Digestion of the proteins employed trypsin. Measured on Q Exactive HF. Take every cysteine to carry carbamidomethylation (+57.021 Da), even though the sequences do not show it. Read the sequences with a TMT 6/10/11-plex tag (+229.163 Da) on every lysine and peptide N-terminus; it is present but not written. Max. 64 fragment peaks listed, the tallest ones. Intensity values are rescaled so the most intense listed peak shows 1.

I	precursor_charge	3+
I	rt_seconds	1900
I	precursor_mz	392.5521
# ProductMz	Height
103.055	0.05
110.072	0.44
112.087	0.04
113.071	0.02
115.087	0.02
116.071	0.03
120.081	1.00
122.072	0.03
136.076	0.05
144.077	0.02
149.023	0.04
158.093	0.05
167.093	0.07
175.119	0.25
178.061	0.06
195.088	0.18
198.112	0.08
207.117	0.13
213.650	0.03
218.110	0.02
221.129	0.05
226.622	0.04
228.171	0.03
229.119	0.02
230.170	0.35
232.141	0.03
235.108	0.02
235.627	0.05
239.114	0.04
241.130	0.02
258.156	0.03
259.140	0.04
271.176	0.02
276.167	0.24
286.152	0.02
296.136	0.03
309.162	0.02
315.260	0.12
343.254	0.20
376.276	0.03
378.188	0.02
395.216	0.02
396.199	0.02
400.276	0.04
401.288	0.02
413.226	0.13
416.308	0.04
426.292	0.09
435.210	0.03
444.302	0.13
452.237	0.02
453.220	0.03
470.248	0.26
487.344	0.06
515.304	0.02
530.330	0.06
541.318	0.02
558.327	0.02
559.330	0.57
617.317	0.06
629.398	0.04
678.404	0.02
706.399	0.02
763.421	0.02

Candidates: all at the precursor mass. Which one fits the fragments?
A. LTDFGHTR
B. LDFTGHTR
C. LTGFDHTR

Best fit: A
For the b and y ions, the match counts are 13 for A, 10 for B and 7 for C.

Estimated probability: 0.99
Identified fragments: 175.12 -> y1; 276.17 -> y2; 413.23 -> y3; 207.12 -> y3++; 470.25 -> y4; 235.63 -> y4++; 617.32 -> y5; 309.16 -> y5++; 343.25 -> b1; 444.30 -> b2; 559.33 -> b3; 706.40 -> b4; 763.42 -> b5; 158.09 -> y1-NH3; 258.16 -> y2-H2O; 259.14 -> y2-NH3; 395.22 -> y3-H2O; 396.20 -> y3-NH3; 198.11 -> y3-H2O++; 452.24 -> y4-H2O; 453.22 -> y4-NH3; 226.62 -> y4-H2O++; 426.29 -> b2-H2O; 541.32 -> b3-H2O; 315.26 -> a1; 416.31 -> a2; 678.40 -> a4; 167.09 -> int(GH-CO); 195.09 -> int(GH); 239.11 -> int(HT); 296.14 -> int(GHT); 110.07 -> Imm-H; 112.09 -> Imm-R-NH3; 120.08 -> Imm-F; 230.17 -> intact tag